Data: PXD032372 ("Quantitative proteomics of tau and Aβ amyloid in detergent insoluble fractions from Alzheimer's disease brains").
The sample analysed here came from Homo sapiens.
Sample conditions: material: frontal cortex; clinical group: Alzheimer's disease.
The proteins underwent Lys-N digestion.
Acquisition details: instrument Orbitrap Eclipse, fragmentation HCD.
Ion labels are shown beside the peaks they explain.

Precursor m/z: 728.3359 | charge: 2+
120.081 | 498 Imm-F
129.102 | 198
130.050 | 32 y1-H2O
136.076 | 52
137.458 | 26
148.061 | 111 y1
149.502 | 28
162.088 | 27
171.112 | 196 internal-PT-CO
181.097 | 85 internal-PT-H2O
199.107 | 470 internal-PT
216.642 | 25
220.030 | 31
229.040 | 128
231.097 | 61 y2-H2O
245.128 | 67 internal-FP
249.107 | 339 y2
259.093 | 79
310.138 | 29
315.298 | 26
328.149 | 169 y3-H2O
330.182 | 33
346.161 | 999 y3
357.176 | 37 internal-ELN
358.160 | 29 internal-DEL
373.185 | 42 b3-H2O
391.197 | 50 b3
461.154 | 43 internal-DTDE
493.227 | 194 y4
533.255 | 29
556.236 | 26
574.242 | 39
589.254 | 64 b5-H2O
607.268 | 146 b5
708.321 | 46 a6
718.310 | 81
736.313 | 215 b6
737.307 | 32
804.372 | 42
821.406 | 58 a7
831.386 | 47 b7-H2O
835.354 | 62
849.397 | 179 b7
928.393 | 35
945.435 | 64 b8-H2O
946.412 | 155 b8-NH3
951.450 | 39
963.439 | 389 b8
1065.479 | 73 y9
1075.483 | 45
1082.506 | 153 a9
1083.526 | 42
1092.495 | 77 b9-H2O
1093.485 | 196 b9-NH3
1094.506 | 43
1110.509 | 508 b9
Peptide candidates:
1) KFDTDELNFPTE: very strong
Calculated monoisotopic mass: 1454.6565 Da
Mass error: +0.5 ppm
Share of listed intensity explained: 83%
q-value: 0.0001
Observed mass: 1454.657 Da
Order taken from the database: K1-D3, T4-D5